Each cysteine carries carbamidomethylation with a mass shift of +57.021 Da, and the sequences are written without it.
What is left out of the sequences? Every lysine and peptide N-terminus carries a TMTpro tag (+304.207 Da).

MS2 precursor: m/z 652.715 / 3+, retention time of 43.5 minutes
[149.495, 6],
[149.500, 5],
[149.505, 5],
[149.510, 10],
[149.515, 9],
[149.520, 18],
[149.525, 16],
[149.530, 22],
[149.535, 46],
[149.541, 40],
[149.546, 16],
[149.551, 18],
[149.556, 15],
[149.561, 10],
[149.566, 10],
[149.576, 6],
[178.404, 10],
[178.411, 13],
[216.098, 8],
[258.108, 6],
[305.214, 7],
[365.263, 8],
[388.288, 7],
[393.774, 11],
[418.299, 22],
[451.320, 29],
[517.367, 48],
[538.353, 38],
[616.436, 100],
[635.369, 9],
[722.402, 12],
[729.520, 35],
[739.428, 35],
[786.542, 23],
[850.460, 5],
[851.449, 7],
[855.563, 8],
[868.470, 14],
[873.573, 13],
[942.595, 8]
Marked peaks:
ion	m/z
y1	451.320
y2	538.353
y4	739.428
y5	868.470
b1	418.299
b2	517.367
b3	616.436
b4	729.520
b5	786.542
b6	873.573
y3-NH3	635.369
y4-NH3	722.402
y5-H2O	850.460
y5-NH3	851.449
b6-H2O	855.563
b7-H2O	942.595
int SQ	216.098
int QE	258.108
intact tag	305.214
Best match: LVVLGSSQESNSK
Assignment confidence: high, 99%
Modified residues: only the fixed ones | Chemical formula: C72[13C]14H148N18[15N]4O28 | Calculated monoisotopic mass: 1955.1185 Da | Protein: Tetratricopeptide repeat protein 28 (TTC28, Q96AY4) | Position in protein: 1620-1632 | Neutral mass: 1955.123 Da

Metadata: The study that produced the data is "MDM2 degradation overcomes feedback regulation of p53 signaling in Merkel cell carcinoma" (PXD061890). Material from Homo sapiens was analysed. Enzymatic digestion was performed using trypsin. Measured on Orbitrap Fusion Lumos (HCD).